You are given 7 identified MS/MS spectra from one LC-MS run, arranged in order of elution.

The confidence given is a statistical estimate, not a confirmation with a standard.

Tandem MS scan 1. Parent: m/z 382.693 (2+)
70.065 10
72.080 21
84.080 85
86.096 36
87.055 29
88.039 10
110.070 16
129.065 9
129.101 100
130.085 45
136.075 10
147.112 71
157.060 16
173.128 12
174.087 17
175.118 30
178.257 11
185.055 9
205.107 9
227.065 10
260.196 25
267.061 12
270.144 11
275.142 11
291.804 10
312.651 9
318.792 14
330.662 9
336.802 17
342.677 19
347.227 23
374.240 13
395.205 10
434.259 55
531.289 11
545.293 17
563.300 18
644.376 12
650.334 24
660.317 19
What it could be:
* NSESSLK (prob. 0.99)
Assignments:
immonium K-17	84.080
immonium L/I	86.096
a1	87.055
y1-18	129.101
y1-17	130.085
y1	147.112
a2	174.087
b2-17	185.055
y2	260.196
y3	347.227
y4	434.259
y5-18	545.293
y5	563.300
y6	650.334

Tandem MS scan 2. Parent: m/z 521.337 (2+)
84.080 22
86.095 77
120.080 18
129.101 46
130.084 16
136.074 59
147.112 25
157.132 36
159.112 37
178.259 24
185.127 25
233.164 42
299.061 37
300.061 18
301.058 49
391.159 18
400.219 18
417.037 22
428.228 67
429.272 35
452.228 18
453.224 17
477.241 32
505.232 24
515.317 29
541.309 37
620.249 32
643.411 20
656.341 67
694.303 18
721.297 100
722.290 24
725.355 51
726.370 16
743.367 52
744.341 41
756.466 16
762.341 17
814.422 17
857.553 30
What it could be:
* ALTLKPSLAK (prob. 0.90)
Assignments:
immonium K-17	84.080
immonium L/I	86.095
y1-18	129.101
y1-17	130.084
y1	147.112
a2	157.132
b2	185.127
y8^2	429.272
y5	515.317
y6	643.411

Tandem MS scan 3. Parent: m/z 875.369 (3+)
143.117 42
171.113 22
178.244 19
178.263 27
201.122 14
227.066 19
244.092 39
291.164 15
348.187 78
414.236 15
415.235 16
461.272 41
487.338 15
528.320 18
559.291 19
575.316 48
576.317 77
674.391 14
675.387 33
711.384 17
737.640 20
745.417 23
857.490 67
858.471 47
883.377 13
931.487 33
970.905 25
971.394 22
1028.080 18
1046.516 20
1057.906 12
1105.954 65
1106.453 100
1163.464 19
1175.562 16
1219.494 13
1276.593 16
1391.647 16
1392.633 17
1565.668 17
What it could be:
* AVQDPC[+71.0371]C[+71.0371]EAC[+71.0371]DTEDADEELRAK (prob. 0.90)
Assignments:
a2	143.117
b2	171.113
y2-17	201.122
y4	487.338
y6	745.417
y15^2	883.377
y8	931.487
y9	1046.516
y18^2	1105.954
y18^2 iso1	1106.453
y19^2	1163.464
y10	1175.562
y11	1276.593
y12	1391.647
y13	1565.668

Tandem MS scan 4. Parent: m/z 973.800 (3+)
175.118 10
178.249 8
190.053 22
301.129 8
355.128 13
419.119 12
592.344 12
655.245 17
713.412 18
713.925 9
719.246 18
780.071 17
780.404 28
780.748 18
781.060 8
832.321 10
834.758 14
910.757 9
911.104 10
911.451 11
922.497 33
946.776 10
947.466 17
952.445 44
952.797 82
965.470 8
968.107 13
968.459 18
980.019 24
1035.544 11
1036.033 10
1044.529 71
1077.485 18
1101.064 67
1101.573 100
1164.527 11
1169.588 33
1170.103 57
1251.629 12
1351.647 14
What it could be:
* [+42.0106]-M[+15.9949]NDYHLEDTTSELEALRLENAQLR (prob. 0.90)
Assignments:
y1	175.118
b1	190.053
b3	419.119
y10^2	592.344
b5-64	655.245
y12^2	713.412
b5	719.246
b6	832.321
y16^2	922.497
parent-17^3	968.107
y17^2	980.019
y18-18^2	1035.544
y18-17^2	1036.033
y18^2	1044.529
y19^2	1101.064
y19^2 iso1	1101.573
y20^2	1169.588

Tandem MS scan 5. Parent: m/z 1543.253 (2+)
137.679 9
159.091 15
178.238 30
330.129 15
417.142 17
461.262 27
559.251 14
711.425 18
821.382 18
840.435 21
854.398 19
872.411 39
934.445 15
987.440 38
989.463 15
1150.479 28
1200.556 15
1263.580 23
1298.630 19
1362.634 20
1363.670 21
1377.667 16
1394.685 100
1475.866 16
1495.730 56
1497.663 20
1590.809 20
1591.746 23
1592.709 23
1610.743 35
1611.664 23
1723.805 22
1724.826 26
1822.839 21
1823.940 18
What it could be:
* DVDWDKLDYLVIDTPPGTSDEHISINK (prob. 0.90)
Assignments:
immonium W	159.091
b3	330.129
int(DWD)	417.142
b7-18	854.398
b7	872.411
b16-18^2	934.445
b8	987.440
b10	1263.580
b11	1362.634
y13-17	1377.667
y13	1394.685
y14	1495.730
y15	1610.743

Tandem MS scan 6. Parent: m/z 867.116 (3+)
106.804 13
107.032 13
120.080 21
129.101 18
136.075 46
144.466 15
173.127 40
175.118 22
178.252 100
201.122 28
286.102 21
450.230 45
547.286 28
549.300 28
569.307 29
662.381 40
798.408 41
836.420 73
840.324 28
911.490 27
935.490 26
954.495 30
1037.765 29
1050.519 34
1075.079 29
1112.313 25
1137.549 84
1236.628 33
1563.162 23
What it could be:
* SIPFEELISLYAVSDVC[+71.0371]LVSSTR (prob. 0.90)
Assignments:
immonium F	120.080
immonium Y	136.075
a2	173.127
y1	175.118
b2	201.122
y4	450.230
y5	549.300
y6	662.381
b7-18	798.408
y7	836.420
b8-18	911.490
y8	935.490
y9	1050.519
y10	1137.549
y11	1236.628

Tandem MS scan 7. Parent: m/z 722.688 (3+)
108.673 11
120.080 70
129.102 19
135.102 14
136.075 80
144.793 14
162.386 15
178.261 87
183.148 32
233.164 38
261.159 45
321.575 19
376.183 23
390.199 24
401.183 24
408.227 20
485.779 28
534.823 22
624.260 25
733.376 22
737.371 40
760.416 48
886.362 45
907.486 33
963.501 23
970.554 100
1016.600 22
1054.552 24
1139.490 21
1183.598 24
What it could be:
* M[+15.9949]FTDLFDYFPITALVDNK (prob. 0.90)
Assignments:
immonium F	120.080
y1-18	129.102
immonium Y	136.075
y2	261.159
y3	376.183
y9^2	485.779
b5	624.260
y7	760.416
b7	886.362
y9	970.554

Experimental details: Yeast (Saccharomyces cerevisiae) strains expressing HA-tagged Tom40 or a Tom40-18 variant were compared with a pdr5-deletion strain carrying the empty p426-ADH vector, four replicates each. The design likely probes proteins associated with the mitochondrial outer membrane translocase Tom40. The sample: organism: Saccharomyces cerevisiae. Protease for the digest: trypsin. Fragmentation type: HCD.